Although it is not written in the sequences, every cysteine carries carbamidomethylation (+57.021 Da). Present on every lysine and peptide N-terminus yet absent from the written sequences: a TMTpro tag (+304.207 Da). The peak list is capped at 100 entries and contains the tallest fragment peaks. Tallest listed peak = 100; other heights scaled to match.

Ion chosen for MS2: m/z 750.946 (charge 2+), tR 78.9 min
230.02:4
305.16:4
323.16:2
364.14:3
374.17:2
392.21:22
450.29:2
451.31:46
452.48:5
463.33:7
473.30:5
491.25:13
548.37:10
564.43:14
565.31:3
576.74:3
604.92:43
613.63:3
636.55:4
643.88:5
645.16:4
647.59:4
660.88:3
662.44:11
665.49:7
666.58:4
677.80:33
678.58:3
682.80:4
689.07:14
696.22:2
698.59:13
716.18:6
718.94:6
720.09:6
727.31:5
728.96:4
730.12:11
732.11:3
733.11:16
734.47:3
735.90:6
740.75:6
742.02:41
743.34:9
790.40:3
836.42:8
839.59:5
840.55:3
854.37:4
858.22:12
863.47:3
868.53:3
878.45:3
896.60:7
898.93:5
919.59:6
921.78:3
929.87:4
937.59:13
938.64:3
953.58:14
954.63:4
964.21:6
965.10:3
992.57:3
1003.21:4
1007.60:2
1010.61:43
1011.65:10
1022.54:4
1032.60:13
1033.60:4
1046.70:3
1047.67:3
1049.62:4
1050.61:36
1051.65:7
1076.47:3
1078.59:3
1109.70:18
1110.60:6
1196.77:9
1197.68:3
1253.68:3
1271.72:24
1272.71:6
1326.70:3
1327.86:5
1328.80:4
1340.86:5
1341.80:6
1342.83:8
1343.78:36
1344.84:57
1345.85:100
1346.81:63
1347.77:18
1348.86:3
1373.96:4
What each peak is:
451.31 → y_1 +K
564.43 → y_2 +I
665.49 → y_3 +T
839.59 → y_5 +SS
896.60 → y_6 +G
953.58 → y_7 +G
1010.61 → y_8 +G
1109.70 → y_9 +V
392.21 → b_1 +S
491.25 → b_2 +V
548.37 → b_3 +G
662.44 → b_5 +GG
836.42 → b_7 +SS
937.59 → b_8 +T
1050.61 → b_9 +I
734.47 → y_4-H2O
878.45 → y_6-H2O
992.57 → y_8-H2O
473.30 → b_2-H2O
919.59 → b_8-H2O
1032.60 → b_9-H2O
463.33 → a_2
742.02 → precursor-H2O++
452.48 → y_1 iso1
565.31 → y_2 iso1
840.55 → y_5 iso1
938.64 → b_8 iso1
954.63 → y_7 iso1
1011.65 → y_8 iso1
1033.60 → b_9-H2O iso1
1051.65 → b_9 iso1
1110.60 → y_9 iso1
Peptide call: SVGGGSSTIK, near certain, 99%
Mods: only the fixed ones
Calculated monoisotopic mass: 1499.8805 Da
Matched intensity: 37%
Bonds covered: 8 of 9
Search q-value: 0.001
Neutral mass: 1499.877 Da

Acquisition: The sample derives from Homo sapiens. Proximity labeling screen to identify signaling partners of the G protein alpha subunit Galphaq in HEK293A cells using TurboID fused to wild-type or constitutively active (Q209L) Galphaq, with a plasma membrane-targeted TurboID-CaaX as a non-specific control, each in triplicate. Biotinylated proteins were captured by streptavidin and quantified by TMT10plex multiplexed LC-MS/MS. Experimental condition: strain: HEK293A; material: cells; extract: streptavidin pulldown of biotinylated proteins; multiplexed conditions: Galphaq(Q209L)-TurboID, Galphaq(wild type)-TurboID, TurboID-CaaX control. Cleaved with trypsin. MS2 spectra: CID, acquired on Orbitrap Fusion. Expect fragment mass errors of up to 0.5 m/z.